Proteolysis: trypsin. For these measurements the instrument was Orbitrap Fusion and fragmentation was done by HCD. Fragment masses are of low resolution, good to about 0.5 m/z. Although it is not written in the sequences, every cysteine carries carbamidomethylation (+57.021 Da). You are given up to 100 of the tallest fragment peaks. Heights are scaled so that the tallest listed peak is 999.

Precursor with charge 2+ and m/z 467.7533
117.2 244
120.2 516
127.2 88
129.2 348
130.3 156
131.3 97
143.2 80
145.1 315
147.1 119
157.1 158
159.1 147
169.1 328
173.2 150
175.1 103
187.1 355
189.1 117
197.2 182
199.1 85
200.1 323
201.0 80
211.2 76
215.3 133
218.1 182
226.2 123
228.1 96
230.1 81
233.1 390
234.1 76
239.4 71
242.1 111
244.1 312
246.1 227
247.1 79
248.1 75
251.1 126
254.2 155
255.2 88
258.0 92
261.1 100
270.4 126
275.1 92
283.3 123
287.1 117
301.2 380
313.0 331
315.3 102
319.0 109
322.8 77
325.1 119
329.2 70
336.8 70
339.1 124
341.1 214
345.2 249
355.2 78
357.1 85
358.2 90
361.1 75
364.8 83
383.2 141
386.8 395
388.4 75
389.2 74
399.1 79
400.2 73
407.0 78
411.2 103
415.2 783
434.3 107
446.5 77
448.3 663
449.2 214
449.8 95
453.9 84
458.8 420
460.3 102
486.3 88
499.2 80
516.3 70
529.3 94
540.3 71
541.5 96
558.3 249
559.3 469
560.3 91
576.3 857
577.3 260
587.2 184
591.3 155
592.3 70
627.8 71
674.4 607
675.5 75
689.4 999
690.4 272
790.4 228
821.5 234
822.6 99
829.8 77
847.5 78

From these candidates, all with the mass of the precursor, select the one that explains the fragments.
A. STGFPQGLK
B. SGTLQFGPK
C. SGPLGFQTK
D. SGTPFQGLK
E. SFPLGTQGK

B, SGTLQFGPK.

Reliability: 0.99
Fragment ions:
120.2  F immonium
129.2  y(1)-H2O
145.1  b(2)
147.1  y(1)
218.1  a(3)
226.2  y(2)-H2O
228.1  b(3)-H2O
244.1  y(2)
246.1  b(3)
301.2  y(3)
345.2  y(6)²⁺
448.3  y(4)
449.2  y(4)+i
458.8  parent-H2O²⁺
576.3  y(5)
577.3  y(5)+i
689.4  y(6)
690.4  y(6)+i
790.4  y(7)
847.5  y(8)